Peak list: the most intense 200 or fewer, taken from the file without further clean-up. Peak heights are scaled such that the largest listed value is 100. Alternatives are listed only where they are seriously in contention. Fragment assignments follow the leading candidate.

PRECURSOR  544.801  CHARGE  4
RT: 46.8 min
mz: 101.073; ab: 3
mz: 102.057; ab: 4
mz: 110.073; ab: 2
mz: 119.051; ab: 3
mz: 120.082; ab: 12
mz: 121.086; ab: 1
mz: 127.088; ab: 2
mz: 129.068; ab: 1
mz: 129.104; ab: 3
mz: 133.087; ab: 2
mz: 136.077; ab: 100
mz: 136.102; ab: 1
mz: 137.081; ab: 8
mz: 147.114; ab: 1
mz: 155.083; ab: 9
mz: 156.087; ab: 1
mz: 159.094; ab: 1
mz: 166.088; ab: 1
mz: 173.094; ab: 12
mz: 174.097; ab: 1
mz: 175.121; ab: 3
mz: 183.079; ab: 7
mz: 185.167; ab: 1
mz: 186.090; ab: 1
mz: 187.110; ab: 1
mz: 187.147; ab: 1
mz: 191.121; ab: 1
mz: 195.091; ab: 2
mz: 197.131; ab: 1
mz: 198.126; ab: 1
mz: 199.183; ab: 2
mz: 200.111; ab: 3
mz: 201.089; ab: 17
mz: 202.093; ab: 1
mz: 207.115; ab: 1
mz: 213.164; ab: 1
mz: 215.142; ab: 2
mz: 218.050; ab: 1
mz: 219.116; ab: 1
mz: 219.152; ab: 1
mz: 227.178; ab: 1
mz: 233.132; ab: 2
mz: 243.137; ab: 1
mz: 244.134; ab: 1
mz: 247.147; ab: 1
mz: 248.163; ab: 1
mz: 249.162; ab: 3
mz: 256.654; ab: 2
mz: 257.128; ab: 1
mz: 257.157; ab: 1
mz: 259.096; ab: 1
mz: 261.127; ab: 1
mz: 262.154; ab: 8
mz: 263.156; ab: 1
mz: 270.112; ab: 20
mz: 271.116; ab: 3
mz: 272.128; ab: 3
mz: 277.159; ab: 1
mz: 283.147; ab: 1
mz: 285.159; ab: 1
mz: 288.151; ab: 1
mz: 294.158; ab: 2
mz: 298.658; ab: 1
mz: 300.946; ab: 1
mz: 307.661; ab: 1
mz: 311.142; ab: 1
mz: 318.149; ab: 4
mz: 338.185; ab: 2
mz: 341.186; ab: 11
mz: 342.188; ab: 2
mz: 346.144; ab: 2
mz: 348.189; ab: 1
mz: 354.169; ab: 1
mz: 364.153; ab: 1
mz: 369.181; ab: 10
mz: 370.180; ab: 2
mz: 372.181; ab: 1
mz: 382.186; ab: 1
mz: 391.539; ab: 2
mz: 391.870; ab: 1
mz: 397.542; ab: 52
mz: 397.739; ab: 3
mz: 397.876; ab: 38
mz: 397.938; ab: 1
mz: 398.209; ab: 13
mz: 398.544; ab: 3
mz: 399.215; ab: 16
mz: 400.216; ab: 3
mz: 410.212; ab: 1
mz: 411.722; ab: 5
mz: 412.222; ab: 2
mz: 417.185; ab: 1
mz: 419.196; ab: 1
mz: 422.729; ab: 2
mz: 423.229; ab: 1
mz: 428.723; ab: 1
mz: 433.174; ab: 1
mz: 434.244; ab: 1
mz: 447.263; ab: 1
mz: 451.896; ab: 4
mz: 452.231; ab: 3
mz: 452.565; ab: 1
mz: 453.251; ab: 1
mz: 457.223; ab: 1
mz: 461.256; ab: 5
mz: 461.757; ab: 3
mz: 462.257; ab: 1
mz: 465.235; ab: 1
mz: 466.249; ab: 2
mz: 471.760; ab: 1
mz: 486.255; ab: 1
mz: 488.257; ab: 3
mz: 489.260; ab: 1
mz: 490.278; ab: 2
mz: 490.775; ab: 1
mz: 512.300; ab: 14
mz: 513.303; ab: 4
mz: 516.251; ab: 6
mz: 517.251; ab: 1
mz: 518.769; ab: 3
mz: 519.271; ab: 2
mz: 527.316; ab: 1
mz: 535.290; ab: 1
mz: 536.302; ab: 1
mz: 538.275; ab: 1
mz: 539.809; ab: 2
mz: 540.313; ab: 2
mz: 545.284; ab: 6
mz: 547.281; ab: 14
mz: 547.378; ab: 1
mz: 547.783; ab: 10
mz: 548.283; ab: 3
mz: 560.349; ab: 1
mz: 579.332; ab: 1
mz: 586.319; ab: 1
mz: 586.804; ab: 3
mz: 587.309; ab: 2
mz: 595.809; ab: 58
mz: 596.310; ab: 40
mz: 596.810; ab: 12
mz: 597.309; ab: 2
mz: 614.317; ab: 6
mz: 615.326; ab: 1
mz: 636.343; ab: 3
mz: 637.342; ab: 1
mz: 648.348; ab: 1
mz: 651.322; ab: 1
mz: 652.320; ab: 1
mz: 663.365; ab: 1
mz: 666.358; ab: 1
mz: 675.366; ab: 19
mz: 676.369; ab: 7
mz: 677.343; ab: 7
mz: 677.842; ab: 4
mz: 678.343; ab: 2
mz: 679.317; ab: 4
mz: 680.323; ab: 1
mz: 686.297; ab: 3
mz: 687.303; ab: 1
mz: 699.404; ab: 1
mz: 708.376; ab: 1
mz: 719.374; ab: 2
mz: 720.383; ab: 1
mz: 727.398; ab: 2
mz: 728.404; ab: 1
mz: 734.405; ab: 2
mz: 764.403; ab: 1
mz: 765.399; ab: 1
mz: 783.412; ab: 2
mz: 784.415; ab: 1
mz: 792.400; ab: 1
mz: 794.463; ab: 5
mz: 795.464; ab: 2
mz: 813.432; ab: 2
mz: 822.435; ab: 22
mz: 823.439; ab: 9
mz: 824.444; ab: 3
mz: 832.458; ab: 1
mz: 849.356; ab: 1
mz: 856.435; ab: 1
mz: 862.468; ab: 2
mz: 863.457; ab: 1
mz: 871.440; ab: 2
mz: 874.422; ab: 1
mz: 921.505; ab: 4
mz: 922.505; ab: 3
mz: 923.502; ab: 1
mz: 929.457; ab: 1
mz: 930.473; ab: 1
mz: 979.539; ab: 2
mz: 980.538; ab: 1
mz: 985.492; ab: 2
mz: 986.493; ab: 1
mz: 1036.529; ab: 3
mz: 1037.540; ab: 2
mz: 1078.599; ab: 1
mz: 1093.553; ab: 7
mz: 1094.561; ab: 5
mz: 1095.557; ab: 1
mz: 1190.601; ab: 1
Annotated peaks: Imm-Q 101.073; Imm-E 102.057; Imm-H 110.073; y1-H2O 129.104; y1 147.114; y4-NH3++ 166.088; y2-NH3 187.110; b2 288.151; b5-H2O++ 298.658; b5++ 307.661; y4 348.189; y8++ 397.739; b7++ 428.723; y5 447.263; y9-NH3++ 453.251; b4 486.255; y10++ 490.278; y10++ iso1 490.775; y11++ 539.809; y11++ iso1 540.313; y6 560.349; a5 586.319; b5 614.317; b5 iso1 615.326; a6 699.404; b6 727.398; b6 iso1 728.404; y8 794.463; y8 iso1 795.464; b7 856.435; y10 979.539; y10 iso1 980.538; b8 985.492; b8 iso1 986.493; y11 1078.599
Possible identities: {"MRPTQIEEIVGQPHLVGSGK": "high"}
Modifications: none
Chemical formula: C94H158N28O29S
Share of listed intensity explained: 7%
Measured neutral mass: 2175.175 Da
Residues whose order the peaks leave open: M1-R2, P3-T4, G11-Q12, P13-H14, G17-G19
Probable co-eluting peptide: FAYEIAGYR/2 at m/z 545.28, with y1 175.121; b2 219.116; y2 338.185; y4 466.249; y5 579.332; y6 708.376; y7 871.440

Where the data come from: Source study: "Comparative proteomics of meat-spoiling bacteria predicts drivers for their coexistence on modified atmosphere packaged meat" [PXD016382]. Conditions of this sample: material: bacterial cells; medium: meat simulation medium; time: exponential growth phase. The peptides result from digestion with trypsin. Precursors were fragmented using HCD; instrument: Q Exactive HF-X.